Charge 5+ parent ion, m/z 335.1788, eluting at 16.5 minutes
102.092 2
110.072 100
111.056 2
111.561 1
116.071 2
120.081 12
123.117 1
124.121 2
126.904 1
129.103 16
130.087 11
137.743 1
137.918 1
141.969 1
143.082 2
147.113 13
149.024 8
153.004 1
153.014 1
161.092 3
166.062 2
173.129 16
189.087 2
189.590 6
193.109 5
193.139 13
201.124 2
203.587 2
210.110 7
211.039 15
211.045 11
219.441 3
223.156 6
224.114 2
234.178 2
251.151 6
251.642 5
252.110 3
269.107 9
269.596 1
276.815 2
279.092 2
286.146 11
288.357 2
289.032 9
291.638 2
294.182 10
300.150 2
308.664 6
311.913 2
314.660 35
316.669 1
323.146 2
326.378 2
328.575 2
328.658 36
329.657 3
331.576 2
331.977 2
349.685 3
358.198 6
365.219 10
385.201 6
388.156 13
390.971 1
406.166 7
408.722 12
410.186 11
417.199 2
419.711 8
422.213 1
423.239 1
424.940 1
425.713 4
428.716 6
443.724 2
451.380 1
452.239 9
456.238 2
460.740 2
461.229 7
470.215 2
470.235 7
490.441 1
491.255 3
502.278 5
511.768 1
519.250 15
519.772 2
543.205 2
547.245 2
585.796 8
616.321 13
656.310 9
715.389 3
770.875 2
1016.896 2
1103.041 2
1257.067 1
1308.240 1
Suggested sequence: HMHIHISTVNHAFK
Certainty: high, 99%
PTMs: none; Elemental formula: C75H114N24O18S; Cleavages seen: 12 of 13; Protein: PR domain zinc finger protein 2 (PRDM2, Q13029); Position in protein: 378-391; Protein's organism: Homo sapiens; Measured neutral mass: 1670.858 Da; Order not shown by the fragments: H1-M2
Identified fragments: {"110.072": "immonium H", "120.081": "immonium F", "129.103": "y1-H2O", "130.087": "y1-NH3", "147.113": "y1", "161.092": "int ST-CO", "173.129": "int IS-CO", "189.087": "int ST", "201.124": "int IS", "203.587": "b3++", "219.441": "b5+++", "223.156": "int HI-CO", "224.114": "int NH-CO", "251.151": "int HI", "251.642": "y4++", "252.110": "int NH", "269.107": "b2", "286.146": "b7+++", "294.182": "y2", "300.150": "y5-NH3++", "308.664": "y5++", "323.146": "int NHA", "328.658": "b5++", "331.576": "precursor-H2O^5", "349.685": "y6-NH3++", "358.198": "y6++", "365.219": "y3", "385.201": "b6++", "388.156": "b3-H2O", "406.166": "b3", "408.722": "y7++", "419.711": "b7-H2O++", "422.213": "int VNHA", "428.716": "b7++", "443.724": "y8-NH3++", "452.239": "y8++", "470.215": "int NHAF", "470.235": "b8-H2O++", "491.255": "a4", "502.278": "y4", "519.250": "b4", "519.772": "b9-H2O++", "585.796": "b10++", "616.321": "y5", "656.310": "b5", "715.389": "y6"}

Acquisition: The sample was prepared from Homo sapiens. Experimental condition: strain: U2OS; material: cells; method: Q Exactive HF; fraction: F6. The sample was digested using trypsin. Fragmentation: HCD.